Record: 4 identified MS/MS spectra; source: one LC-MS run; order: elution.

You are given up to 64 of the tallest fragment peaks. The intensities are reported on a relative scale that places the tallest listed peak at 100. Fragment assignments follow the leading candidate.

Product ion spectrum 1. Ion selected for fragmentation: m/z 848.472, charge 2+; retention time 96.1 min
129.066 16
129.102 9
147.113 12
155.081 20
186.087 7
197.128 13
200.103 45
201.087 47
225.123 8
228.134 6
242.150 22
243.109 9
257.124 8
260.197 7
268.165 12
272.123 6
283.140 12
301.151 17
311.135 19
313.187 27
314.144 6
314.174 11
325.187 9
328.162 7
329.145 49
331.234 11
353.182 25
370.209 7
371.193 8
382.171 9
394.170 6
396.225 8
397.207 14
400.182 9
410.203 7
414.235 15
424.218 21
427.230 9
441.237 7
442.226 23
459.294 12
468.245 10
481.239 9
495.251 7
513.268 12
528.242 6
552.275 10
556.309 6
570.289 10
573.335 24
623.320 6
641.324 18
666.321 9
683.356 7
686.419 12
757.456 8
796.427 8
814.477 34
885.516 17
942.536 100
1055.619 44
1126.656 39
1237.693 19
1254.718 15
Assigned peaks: 147.113 y1, 260.197 y2, 331.234 y3, 459.294 y4, 573.335 y5, 686.419 y6, 757.456 y7, 814.477 y8, 885.516 y9, 942.536 y10, 1055.619 y11, 1126.656 y12, 1254.718 y13, 129.066 b2, 200.103 b3, 329.145 b4, 442.226 b5, 570.289 b6, 641.324 b7, 129.102 y1-H2O, 556.309 y5-NH3, 1237.693 y13-NH3, 311.135 b4-H2O, 424.218 b5-H2O, 552.275 b6-H2O, 623.320 b7-H2O, 301.151 a4, 414.235 a5, 186.087 internal-GAG, 201.087 internal-AE, 228.134 internal-LN, 242.150 internal-IQ, 243.109 internal-NQ, 257.124 internal-GAGA, 272.123 internal-AAE, 313.187 internal-IQA, 314.144 internal-NQA, 314.174 internal-AEI, 353.182 internal-EIQ-H2O, 370.209 internal-QAIG, 371.193 internal-EIQ, 427.230 internal-ALNQ
Possible identities:
- GAAEIQAIGAGALNQAIK (99%)
Elemental formula: C73H126N22O24
Intensity explained: 80%
Bonds covered: 16 of 17
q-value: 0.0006
Neutral mass: 1694.929 Da

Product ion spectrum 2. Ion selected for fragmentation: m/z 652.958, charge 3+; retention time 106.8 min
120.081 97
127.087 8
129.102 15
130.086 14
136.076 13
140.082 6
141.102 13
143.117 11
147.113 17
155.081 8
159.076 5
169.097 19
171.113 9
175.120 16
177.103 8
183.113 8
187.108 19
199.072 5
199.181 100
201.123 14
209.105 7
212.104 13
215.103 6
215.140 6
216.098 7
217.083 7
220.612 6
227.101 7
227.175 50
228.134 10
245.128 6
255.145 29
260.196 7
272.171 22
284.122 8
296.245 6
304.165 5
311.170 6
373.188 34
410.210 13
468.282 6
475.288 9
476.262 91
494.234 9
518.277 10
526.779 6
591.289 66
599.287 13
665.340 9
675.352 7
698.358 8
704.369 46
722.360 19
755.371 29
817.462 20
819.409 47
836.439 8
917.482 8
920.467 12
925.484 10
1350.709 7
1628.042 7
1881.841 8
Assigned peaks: 175.120 y1, 272.171 y2, 476.262 y4, 591.289 y5, 704.369 y6, 817.462 y7, 201.123 b2, 255.145 y2-NH3, 183.113 b2-H2O, 120.081 imm. F
Possible identities:
- LSEDDC(+57.02)ESGFLLDGFPR (90%)
Elemental formula: C84H125N21O31S
Intensity explained: 37%
Bonds covered: 7 of 16
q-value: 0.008
Neutral mass: 1955.852 Da

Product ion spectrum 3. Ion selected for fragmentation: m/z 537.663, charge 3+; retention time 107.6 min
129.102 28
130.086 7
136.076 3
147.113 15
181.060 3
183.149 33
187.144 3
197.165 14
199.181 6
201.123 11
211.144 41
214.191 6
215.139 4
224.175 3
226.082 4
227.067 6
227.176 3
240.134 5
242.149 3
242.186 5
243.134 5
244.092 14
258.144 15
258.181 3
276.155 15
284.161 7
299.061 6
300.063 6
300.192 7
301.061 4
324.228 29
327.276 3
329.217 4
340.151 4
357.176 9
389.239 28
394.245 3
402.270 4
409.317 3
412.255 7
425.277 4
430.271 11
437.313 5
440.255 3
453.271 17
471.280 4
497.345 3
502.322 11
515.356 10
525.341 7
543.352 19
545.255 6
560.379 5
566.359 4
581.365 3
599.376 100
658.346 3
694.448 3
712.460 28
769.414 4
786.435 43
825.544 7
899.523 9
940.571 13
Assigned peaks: 147.113 y1, 276.155 y2, 389.239 y3, 502.322 y4, 599.376 y5, 300.192 y5++, 712.460 y6, 825.544 y7, 940.571 y8, 242.186 b2, 329.217 b3, 430.271 b4, 543.352 b5, 786.435 b7, 899.523 b8, 129.102 y1-H2O, 130.086 y1-NH3, 258.144 y2-H2O, 581.365 y5-H2O, 694.448 y6-H2O, 224.175 b2-H2O, 412.255 b4-H2O, 525.341 b5-H2O, 769.414 b7-NH3, 214.191 a2, 402.270 a4, 515.356 a5, 183.149 internal-LP-CO, 187.144 internal-TI-CO, 199.181 internal-IL-CO, 201.123 internal-IS, 211.144 internal-LP, 215.139 internal-TI, 227.176 internal-IL, 242.149 internal-IQ, 243.134 internal-LE, 244.092 internal-QD, 324.228 internal-ILP, 357.176 internal-IQD, 437.313 internal-ILPL, 453.271 internal-PLLE
Possible identities:
- KISTIQDILPLLEK (99%)
Elemental formula: C74H131N17O22
Intensity explained: 85%
Bonds covered: 12 of 13
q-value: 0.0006
Neutral mass: 1609.967 Da

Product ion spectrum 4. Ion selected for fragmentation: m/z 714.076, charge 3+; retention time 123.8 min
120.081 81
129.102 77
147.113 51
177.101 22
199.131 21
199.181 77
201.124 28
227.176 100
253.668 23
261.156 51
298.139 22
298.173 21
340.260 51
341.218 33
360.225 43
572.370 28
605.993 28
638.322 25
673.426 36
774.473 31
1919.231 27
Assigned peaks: 147.113 y1, 261.156 y2, 360.225 y3, 673.426 y6, 774.473 y7, 227.176 b2, 340.260 b3, 129.102 y1-H2O, 199.181 a2
Possible identities:
- LLIIAEDVEGEALTTLVVNK (90%)
Elemental formula: C96H166N22O32
Intensity explained: 59%
Bonds covered: 7 of 19
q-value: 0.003
Neutral mass: 2139.206 Da

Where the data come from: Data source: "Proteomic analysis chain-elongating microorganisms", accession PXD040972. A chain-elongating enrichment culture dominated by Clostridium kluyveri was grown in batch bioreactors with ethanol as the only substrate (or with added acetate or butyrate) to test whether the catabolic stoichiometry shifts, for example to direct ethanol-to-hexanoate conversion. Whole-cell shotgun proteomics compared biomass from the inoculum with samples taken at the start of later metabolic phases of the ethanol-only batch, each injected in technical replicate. Cell pellets lysed by bead beating in TEAB/NaDOC/B-PER, TCA precipitation, reduction, alkylation, trypsin digestion, HLB SPE; nanoLC C18 (EASY-nLC 1200) with Q Exactive Plus Orbitrap, DDA top 10, label-free quantification. Experimental condition: organism: Clostridium kluyveri-dominated enrichment culture; material: cell pellet; medium: mineral medium. Protein digestion was performed with trypsin. Fragmentation was carried out by HCD.